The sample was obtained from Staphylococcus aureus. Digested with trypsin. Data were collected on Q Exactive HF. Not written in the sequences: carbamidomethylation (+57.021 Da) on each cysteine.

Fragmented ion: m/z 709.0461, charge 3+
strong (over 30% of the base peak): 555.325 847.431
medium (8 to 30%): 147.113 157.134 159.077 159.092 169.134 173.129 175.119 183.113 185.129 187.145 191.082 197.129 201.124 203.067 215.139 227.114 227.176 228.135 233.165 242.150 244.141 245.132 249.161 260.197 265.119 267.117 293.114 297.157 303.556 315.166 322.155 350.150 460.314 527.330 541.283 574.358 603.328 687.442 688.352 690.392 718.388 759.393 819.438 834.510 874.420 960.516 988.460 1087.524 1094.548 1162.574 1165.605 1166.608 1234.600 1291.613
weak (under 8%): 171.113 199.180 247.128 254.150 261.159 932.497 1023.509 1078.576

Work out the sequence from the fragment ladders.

Precursor m/z 709.0461, charge 3+, neutral mass 2124.116 Da.

In the y series, reading runs from the C-terminus and begins at water plus a proton (19.018):
y1 147.113: +128.095 = K
y2 260.197: +113.084 = L/I
y4 460.314: +200.117 = tentatively L/I + S, or T + V, order unknown
y5 574.358: +114.044 = N
y6 687.442: +113.084 = L/I
y7 834.510: +147.068 = F
y9 1078.576: +244.066 = tentatively D + E, order unknown
y10 1165.605: +87.029 = S
From the end of the y ladder to the whole peptide (MH+): 959.52 = an unread stretch

In the b series, reading runs from the N-terminus and begins at a proton (1.007):
b2 244.141: +243.134 = tentatively D + K, or R + S, order unknown
b 555.325: +311.184 = an unread stretch
b 718.388: +163.063 = Y
b 847.431: +129.043 = E
b 960.516: +113.085 = L/I
b 1162.574: +202.058 = tentatively A + M, or D + S, order unknown
b 1291.613: +129.039 = E

Given the precursor mass, the b ion at 1162.574 and the y ion at 1078.576 break bonds that are 115.02 apart: D

Result: [243.134 Da][311.184 Da]YELSDEFLN[200.117 Da]LK, incomplete where a mass is shown. L is written for L/I.

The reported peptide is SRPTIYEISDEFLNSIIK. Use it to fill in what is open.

243.134: SR, 243.133 by calculation
311.184: PTI, 311.185 by calculation
200.117: SI, 200.116 by calculation
Calculated mass 2124.110 Da; observed 2124.116 Da.

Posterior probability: 99%
Annotated peaks: 147.113 y1 +K, 260.197 y2 +I, 187.145 y3++ +I, 460.314 y4 +S, 574.358 y5 +N, 687.442 y6 +L, 834.510 y7 +F, 1078.576 y9 +DE, 1165.605 y10 +S, 244.141 b2 +SR, 555.325 b5 +PTI, 718.388 b6 +Y, 847.431 b7 +E, 960.516 b8 +I, 1162.574 b10 +SD, 1291.613 b11 +E, 932.497 y16-H2O++, 227.114 b2-NH3, 527.330 a5, 690.392 a6, 819.438 a7, 297.157 int(LNS-H2O), 315.166 int(LNS), 1166.608 y10 isotope
Probably co-isolated: YWASLGDVFVNDAFGTAHR (3+, m/z 709.34): 175.119 y1, 350.150 b2, 541.283 y5, 688.352 y6, 759.393 y7, 874.420 y8, 988.460 y9, 1087.524 y10, 1234.600 y11